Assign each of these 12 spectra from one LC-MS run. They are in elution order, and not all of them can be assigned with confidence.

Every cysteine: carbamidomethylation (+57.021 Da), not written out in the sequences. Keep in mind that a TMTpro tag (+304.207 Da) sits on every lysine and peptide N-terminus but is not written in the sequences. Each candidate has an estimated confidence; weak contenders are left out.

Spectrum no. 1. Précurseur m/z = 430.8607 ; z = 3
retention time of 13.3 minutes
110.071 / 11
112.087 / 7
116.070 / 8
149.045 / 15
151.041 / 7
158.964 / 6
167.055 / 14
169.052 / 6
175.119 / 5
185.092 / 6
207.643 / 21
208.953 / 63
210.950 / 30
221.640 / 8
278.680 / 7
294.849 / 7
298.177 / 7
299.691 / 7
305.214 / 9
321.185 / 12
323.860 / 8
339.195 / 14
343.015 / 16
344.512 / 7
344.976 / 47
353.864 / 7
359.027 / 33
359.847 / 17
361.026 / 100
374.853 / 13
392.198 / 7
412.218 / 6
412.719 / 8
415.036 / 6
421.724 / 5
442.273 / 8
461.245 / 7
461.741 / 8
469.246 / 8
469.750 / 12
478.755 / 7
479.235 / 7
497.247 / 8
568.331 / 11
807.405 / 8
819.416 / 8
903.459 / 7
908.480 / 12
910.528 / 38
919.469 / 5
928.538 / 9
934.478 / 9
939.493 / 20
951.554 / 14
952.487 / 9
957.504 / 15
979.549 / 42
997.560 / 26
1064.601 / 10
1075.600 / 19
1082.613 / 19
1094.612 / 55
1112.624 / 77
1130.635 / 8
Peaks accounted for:
mz,ion
116.07,y1 +P
442.27,b1 +H
221.64,b1^2+
299.69,b2^2+ +R
185.09,y2-H3PO4
910.53,b5-H3PO4
110.07,imm H
112.09,imm R-NH3
305.21,tag ion
Likeliest peptide: HRSS(ph)RS(ph)P 50% / HRS(ph)SRS(ph)P 35%
Same sequence; the site is what is uncertain.
Source protein: Serine/arginine repetitive matrix protein 2 (Srrm2, Q8BTI8)
Location: 2697-2703

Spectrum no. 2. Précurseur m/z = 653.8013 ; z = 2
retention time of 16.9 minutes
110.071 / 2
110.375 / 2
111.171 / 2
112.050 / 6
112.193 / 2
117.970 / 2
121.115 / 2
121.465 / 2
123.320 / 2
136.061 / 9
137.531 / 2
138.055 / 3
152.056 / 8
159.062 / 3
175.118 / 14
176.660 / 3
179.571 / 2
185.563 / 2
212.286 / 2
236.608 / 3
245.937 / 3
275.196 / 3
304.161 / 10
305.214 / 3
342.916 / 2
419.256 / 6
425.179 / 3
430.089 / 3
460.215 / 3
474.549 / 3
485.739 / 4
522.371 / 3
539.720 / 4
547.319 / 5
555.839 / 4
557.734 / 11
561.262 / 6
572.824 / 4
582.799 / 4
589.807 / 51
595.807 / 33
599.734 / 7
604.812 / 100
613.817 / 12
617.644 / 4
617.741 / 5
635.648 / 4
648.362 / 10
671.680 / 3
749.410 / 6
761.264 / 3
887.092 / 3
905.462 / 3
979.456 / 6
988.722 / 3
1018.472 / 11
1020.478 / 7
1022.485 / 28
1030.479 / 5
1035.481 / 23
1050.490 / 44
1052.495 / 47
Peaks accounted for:
mz,ion
175.12,y1 +R
304.16,y2 +E
419.26,b1 +N
547.32,b2 +Q
648.36,b3 +T
749.41,b4 +T
460.22,y4-H3PO4
561.26,y5-H3PO4
905.46,b6-H3PO4
604.81,p-H3PO4^2+
305.21,tag ion
Likeliest peptide: NQTTSS(ph)ER 65% / NQTTS(ph)SER 35%
Same sequence; the site is what is uncertain.
Source protein: Casein kinase I isoform gamma-1 (Csnk1g1, Q8BTH8)
Location: 368-375

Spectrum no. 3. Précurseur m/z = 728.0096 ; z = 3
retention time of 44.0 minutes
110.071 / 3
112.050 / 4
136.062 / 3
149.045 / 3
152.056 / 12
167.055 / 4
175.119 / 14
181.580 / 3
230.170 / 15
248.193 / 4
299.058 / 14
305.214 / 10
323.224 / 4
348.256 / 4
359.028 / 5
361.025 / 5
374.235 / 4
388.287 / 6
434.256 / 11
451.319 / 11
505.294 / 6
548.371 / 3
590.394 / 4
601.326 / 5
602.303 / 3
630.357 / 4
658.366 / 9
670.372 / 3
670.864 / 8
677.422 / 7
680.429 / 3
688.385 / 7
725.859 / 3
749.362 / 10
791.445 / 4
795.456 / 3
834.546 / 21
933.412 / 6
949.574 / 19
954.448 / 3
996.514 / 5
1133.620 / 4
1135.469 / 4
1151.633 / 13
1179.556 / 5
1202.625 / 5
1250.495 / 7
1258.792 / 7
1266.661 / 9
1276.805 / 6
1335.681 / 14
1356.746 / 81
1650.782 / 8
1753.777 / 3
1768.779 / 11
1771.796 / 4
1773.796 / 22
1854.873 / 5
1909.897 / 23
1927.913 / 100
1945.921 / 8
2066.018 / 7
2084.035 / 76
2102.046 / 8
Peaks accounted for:
mz,ion
175.12,y1 +R
834.55,y4 +NIK
949.57,y5 +D
1151.63,y7 +SD
1266.66,y8 +D
434.26,b1 +E
505.29,b2 +A
749.36,b4 +ED
590.39,y2-NH3
1133.62,y7-H2O
1335.68,y9-H3PO4
725.86,y10-H3PO4^2+
1650.78,y12-H3PO4
933.41,b6-H3PO4
1135.47,b8-H3PO4
1250.50,b9-H3PO4
305.21,tag ion
Likeliest peptide: EAEDS(ph)DSDDNIKR 99%
Calculated mass: 2181.0084 Da
Explained intensity: 23%
Source protein: Protein IWS1 homolog (Iws1, Q8C1D8)
Location: 454-466

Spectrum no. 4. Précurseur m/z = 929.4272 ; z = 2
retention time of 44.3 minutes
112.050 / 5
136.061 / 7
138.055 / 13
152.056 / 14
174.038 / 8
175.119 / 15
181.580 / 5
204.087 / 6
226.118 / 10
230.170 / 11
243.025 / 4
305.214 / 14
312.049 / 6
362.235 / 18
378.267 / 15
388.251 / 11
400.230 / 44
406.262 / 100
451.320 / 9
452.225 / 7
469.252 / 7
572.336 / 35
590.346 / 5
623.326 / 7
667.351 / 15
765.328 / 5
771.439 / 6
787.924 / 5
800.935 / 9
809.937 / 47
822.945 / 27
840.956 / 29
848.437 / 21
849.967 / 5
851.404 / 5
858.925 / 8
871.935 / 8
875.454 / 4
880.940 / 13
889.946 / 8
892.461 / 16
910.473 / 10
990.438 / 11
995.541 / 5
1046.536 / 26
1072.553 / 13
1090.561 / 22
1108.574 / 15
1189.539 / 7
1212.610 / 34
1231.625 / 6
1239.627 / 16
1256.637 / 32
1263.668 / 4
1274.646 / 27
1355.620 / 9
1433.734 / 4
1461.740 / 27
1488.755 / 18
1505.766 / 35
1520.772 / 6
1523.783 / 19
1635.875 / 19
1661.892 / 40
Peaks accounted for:
mz,ion
175.12,y1 +R
400.23,y3 +PQ
765.33,y6 +PTS(ph)
990.44,y8 +PQ
406.26,b1 +T
469.25,y4-H3PO4
667.35,y6-H3PO4
892.46,y8-H3PO4
1090.56,y10-H3PO4
572.34,b3-H3PO4
995.54,b7-H3PO4
378.27,a1
305.21,tag ion
Likeliest peptide: TPS(ph)PTPQPTS(ph)PQR 70% / TPSPT(ph)PQPTS(ph)PQR 25% / T(ph)PSPTPQPTS(ph)PQR 5%
Same sequence; the site is what is uncertain.
Source protein: Microtubule-associated serine/threonine-protein kinase 4 (Mast4, Q811L6)
Location: 1380-1392

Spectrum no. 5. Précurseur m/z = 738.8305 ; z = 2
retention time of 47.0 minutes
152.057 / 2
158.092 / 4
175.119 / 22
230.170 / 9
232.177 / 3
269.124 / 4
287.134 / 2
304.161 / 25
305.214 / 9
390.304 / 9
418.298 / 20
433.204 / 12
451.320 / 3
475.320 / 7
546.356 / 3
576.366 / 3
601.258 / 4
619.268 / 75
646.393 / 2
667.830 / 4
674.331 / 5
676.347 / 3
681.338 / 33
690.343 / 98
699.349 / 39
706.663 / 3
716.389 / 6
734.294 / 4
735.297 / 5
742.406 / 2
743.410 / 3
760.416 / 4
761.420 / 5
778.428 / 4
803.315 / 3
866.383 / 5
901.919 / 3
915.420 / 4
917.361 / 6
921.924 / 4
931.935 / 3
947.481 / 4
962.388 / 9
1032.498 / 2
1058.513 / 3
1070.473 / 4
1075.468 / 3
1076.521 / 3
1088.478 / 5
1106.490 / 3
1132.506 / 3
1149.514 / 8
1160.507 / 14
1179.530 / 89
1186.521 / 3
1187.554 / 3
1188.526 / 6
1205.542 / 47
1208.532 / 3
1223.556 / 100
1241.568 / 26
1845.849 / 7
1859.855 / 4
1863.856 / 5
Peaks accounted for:
mz,ion
175.12,y1 +R
304.16,y2 +E
433.20,y3 +E
619.27,y5 +GE
734.29,y6 +D
418.30,b1 +L
475.32,b2 +G
576.37,b3 +T
915.42,b6 +S(ph)DG
158.09,y1-NH3
287.13,y2-NH3
601.26,y5-H2O
803.32,y7-H3PO4
760.42,b5-H3PO4
390.30,a1
305.21,tag ion
Likeliest peptide: LGTS(ph)DGEEER 98%
Calculated mass: 1475.6466 Da
Explained intensity: 25%
Source protein: tRNA methyltransferase 10 homolog A (Trmt10a, Q8C1Z8)
Location: 19-28

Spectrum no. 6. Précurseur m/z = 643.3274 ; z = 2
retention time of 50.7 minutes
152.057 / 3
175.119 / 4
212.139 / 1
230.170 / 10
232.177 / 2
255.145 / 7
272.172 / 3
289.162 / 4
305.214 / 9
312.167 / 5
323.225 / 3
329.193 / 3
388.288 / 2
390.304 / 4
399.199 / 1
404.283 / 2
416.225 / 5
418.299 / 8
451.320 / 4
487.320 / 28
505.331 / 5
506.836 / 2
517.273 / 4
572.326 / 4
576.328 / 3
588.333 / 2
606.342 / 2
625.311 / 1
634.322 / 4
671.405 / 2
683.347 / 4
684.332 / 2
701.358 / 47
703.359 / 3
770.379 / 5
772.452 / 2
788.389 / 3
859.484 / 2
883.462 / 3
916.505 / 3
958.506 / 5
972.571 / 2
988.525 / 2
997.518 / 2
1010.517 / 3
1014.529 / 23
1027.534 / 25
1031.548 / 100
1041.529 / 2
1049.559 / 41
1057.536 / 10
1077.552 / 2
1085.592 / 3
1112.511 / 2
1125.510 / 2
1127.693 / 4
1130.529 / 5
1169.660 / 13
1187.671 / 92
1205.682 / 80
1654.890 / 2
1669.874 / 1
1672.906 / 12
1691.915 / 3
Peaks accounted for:
mz,ion
175.12,y1 +R
272.17,y2 +P
329.19,y3 +G
416.23,y4 +S
517.27,y5 +T
701.36,y7 +PS
418.30,b1 +L
255.15,y2-NH3
312.17,y3-NH3
399.20,y4-NH3
683.35,y7-H2O
684.33,y7-NH3
770.38,y8-H3PO4
487.32,b2-H3PO4
671.41,b4-H3PO4
772.45,b5-H3PO4
859.48,b6-H3PO4
916.51,b7-H3PO4
390.30,a1
634.32,p-H2O^2+
305.21,tag ion
Likeliest peptide: LS(ph)PSTSGPR 99%
Calculated mass: 1284.6400 Da
Explained intensity: 23%
Source protein: Putative helicase MOV-10 (Mov10, P23249)
Location: 969-977

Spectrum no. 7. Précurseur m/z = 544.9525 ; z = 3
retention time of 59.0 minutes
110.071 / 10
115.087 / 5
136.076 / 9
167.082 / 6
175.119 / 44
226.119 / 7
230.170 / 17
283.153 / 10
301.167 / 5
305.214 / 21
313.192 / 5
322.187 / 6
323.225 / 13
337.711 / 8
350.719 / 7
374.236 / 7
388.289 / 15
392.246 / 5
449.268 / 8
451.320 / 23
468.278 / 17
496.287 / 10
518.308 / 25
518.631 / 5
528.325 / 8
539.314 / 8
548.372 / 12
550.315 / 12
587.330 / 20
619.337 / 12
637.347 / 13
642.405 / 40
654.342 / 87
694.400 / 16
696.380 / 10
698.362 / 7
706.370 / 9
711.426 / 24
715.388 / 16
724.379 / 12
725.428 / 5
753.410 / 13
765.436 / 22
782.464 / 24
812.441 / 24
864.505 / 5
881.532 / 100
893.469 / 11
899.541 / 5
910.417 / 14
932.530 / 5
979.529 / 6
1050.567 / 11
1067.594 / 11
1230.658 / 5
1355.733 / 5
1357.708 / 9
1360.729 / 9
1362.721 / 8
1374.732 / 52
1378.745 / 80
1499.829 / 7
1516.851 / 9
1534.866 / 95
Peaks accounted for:
mz,ion
175.12,y1 +R
642.41,y5
468.28,b1 +Y
539.31,b2 +A
654.34,b3 +D
753.41,b4 +V
528.33,y4-NH3
313.19,y5-NH3^2+
711.43,y6-H3PO4
782.46,y7-H3PO4
881.53,y8-H3PO4
1067.59,y10-H3PO4
893.47,b6-H3PO4
136.08,imm Y
305.21,tag ion
Likeliest peptide: YADVAS(ph)PTLRR 99%
Calculated mass: 1631.8357 Da
Explained intensity: 37%
Source protein: Neuron navigator 2 (Nav2, V9GXT3)
Location: 1235-1245

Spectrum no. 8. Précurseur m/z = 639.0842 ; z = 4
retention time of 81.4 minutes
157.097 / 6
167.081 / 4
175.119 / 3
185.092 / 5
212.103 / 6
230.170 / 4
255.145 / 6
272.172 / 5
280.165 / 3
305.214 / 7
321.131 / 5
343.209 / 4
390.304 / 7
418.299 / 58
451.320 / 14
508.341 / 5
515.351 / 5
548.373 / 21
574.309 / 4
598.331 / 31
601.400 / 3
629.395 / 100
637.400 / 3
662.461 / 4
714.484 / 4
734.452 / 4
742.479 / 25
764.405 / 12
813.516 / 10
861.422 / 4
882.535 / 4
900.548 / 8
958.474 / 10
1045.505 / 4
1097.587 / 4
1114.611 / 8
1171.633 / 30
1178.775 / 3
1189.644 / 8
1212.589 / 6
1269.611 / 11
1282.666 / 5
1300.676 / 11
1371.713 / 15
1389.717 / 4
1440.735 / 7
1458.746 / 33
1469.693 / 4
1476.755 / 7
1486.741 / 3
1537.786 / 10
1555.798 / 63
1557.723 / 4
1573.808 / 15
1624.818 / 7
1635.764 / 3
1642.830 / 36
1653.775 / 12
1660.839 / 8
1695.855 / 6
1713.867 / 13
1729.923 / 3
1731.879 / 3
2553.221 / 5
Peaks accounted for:
mz,ion
175.12,y1 +R
272.17,y2 +P
343.21,y3 +A
598.33,y6 +PGT
1212.59,y11
1269.61,y12 +G
1469.69,y14 +AE
1653.78,y16 +PS
418.30,b1 +L
515.35,b2 +P
629.40,b3 +N
742.48,b4 +L
813.52,b5 +A
900.55,b6 +S
255.15,y2-NH3
764.41,y8-H3PO4
1114.61,y11-H3PO4
1171.63,y12-H3PO4
1300.68,y13-H3PO4
1371.71,y14-H3PO4
1458.75,y15-H3PO4
1555.80,y16-H3PO4
1635.76,y16-H2O
1642.83,y17-H3PO4
1713.87,y18-H3PO4
882.54,b6-H2O
390.30,a1
601.40,a3
714.48,a4
157.10,int SP-CO
167.08,int SP-H2O
185.09,int SP
212.10,int PN
305.21,tag ion
Likeliest peptide: LPNLASPSAEGPPRPS(ph)PGTAPR 99%
Calculated mass: 2552.3073 Da
Explained intensity: 75%
Source protein: Target of Myb1 membrane trafficking protein (Tom1, O88746)
Location: 457-478

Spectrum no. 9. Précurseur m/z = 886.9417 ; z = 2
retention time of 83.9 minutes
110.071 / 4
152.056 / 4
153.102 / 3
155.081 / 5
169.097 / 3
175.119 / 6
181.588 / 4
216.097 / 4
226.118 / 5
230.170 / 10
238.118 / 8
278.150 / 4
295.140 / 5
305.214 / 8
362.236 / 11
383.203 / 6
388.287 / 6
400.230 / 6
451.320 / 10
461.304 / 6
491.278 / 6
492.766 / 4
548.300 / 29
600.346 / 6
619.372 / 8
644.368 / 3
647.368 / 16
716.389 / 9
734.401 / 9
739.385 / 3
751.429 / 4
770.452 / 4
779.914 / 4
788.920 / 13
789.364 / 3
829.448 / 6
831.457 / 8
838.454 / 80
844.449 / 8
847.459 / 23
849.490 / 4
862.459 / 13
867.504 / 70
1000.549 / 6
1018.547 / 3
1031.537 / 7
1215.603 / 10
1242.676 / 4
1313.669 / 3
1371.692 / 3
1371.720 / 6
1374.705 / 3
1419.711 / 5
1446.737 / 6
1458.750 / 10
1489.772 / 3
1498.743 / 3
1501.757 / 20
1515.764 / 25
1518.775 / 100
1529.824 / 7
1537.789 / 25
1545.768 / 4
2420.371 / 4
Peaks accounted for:
mz,ion
831.46,y7
1031.54,y9 +AE
362.24,b1 +G
461.30,b2 +V
1313.67,y13-H3PO4
644.37,b5-H3PO4
844.45,b7-H3PO4
1000.55,b8-H3PO4
1242.68,b10-H3PO4
1371.72,b11-H3PO4
1458.75,b12-H3PO4
305.21,tag ion
Likeliest peptide: GVGGS(ph)AERLEESVV 90%
Calculated mass: 1771.8678 Da
Explained intensity: 12%
Source protein: Leucine-rich repeat and fibronectin type-III domain-containing protein 4 (Lrfn4, Q80XU8)
Location: 623-636

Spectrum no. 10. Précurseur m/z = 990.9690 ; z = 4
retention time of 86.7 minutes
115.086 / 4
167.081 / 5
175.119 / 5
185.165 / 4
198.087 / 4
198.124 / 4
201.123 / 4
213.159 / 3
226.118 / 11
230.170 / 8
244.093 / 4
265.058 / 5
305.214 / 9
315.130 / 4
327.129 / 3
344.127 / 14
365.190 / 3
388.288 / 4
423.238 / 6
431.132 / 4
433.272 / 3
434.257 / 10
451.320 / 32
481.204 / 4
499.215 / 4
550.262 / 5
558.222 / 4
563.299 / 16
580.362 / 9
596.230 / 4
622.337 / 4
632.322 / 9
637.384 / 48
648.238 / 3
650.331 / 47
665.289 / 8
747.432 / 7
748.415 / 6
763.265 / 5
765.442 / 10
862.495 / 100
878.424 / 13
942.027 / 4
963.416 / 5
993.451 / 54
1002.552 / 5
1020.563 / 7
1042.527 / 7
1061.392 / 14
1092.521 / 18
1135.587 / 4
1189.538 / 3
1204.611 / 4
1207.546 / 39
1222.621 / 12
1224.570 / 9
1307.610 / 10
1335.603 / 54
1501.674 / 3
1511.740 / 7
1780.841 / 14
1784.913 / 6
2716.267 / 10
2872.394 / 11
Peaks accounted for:
mz,ion
451.32,y1 +K
580.36,y2 +E
637.38,y3 +G
765.44,y4 +Q
862.50,y5 +P
1020.56,y7 +GT
1135.59,y8 +D
1222.62,y9 +S
434.26,b1 +E
563.30,b2 +E
650.33,b3 +S
878.42,b5 +PM
993.45,b6 +D
1092.52,b7 +V
1207.55,b8 +D
1335.60,b9 +Q
747.43,y4-H2O
748.42,y4-NH3
423.24,y5-NH3^2+
1002.55,y7-H2O
1204.61,y9-H2O
632.32,b3-H2O
1189.54,b8-H2O
1501.67,b11-H3PO4
622.34,a3
1307.61,a9
185.17,int IV-CO
198.12,int QP-CO
201.12,int SI
213.16,int IV
226.12,int QP
244.09,int DQ
265.06,int PS(ph)
315.13,int AQD
344.13,int PMD
499.22,int PSAQD
558.22,int PMDVD
648.24,int PS(ph)PSAQ
305.21,tag ion
Likeliest peptide: EESPMDVDQPS(ph)PSAQDTQSIVISDGTPQGEK 50% / EESPMDVDQPSPS(ph)AQDTQSIVISDGTPQGEK 20% / EESPMDVDQPSPSAQDTQS(ph)IVISDGTPQGEK 20% / EESPMDVDQPSPSAQDT(ph)QSIVISDGTPQGEK 10%
Same sequence; the site is what is uncertain.
Source protein: E3 ubiquitin-protein ligase HUWE1 (Huwe1, Q7TMY8)
Location: 3808-3838

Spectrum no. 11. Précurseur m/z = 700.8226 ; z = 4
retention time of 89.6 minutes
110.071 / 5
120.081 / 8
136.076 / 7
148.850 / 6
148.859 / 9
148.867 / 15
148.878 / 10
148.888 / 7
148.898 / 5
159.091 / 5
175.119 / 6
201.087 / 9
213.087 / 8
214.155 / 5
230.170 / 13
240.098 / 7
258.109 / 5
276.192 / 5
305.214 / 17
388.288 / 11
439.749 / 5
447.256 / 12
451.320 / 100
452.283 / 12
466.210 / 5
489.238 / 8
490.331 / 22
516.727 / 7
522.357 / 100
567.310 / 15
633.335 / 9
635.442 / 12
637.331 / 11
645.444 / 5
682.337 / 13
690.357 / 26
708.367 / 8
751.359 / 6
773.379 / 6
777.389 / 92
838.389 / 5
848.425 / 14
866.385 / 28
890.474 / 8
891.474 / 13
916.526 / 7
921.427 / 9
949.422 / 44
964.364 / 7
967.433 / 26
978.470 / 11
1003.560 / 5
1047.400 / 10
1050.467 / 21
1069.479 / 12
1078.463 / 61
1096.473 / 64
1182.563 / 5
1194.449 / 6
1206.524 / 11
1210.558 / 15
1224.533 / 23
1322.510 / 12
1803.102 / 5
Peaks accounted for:
mz,ion
451.32,y1 +K
522.36,y2 +A
635.44,y3 +L
452.28,b1 +F
567.31,b2 +D
682.34,b3 +D
964.36,b5 +S(ph)D
1194.45,b7 +TE
1322.51,b8 +Q
751.36,b4-H3PO4
866.39,b5-H3PO4
967.43,b6-H3PO4
1047.40,b6-H2O
1096.47,b7-H3PO4
1224.53,b8-H3PO4
201.09,int AE
240.10,int EQ-H2O
258.11,int EQ
120.08,imm F
305.21,tag ion
Likeliest peptide: FDDS(ph)DTEQIAEEGDDNLAK 98%
Calculated mass: 2799.2621 Da
Explained intensity: 45%
Source protein: 1-phosphatidylinositol 3-phosphate 5-kinase (Pikfyve, D3Z5N5)
Location: 483-501

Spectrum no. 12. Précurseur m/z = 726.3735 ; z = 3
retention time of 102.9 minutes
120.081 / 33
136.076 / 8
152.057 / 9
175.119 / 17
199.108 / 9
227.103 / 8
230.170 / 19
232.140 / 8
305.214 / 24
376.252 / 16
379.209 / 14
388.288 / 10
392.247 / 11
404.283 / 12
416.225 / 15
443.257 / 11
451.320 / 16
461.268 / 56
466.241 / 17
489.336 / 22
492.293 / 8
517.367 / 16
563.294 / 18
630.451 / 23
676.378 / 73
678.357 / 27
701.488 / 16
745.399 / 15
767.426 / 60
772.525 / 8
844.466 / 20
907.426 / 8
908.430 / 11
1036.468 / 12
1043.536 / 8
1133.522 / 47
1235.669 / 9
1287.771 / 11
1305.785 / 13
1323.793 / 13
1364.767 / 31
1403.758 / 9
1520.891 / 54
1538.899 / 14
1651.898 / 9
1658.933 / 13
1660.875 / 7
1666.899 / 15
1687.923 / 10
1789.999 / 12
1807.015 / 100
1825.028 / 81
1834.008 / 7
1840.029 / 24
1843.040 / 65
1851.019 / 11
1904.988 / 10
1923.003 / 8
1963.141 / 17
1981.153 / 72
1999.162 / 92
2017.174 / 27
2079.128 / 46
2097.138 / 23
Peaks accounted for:
mz,ion
175.12,y1 +R
232.14,y2 +G
379.21,y3 +F
466.24,y4 +S
676.38,y6 +PL
392.25,b1 +S
1235.67,b5
745.40,y7-H3PO4
844.47,y8-H3PO4
1520.89,y11-H3PO4
461.27,b2-H3PO4
1403.76,b7-H3PO4
120.08,imm F
305.21,tag ion
Likeliest peptide: SS(ph)PFKVS(ph)PLSFGR 99%
Calculated mass: 2176.0980 Da
Explained intensity: 24%
Source protein: Caveolae-associated protein 2 (Cavin2, Q63918)
Location: 287-299

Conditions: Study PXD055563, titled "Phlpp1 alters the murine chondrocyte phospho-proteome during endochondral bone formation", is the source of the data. Taxonomy: Mus musculus. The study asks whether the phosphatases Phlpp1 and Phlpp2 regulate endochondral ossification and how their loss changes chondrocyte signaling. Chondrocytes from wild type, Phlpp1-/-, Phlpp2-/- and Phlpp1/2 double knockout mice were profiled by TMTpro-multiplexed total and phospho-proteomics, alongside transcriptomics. Sample details: material: chondrocytes; extract: phosphopeptide enriched (Fe-NTA); fraction: 05. The protease here was trypsin. These spectra were measured on Orbitrap Fusion Lumos.